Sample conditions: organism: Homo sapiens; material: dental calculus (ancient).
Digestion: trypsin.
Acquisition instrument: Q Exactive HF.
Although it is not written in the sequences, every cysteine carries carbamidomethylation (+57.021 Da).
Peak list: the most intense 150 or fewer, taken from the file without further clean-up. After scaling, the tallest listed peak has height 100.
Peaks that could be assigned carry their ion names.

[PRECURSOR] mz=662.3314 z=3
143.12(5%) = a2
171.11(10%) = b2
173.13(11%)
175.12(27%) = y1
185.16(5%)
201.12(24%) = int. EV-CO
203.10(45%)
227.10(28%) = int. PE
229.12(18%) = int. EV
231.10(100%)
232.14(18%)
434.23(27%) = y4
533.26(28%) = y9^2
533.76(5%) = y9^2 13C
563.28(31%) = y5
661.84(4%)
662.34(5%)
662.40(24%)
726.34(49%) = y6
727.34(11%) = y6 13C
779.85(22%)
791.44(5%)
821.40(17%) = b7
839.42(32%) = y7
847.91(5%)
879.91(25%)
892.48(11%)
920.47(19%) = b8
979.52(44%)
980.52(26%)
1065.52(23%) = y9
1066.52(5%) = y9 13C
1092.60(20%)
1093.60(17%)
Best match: VAYTKEEVPELYESATR
Probability: 0.99
Modified residues: none
Molecular formula: C88H137N21O31
Explained intensity: 48%
Backbone bonds with an ion: 8 of 16
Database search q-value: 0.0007
Observed mass: 1983.972 Da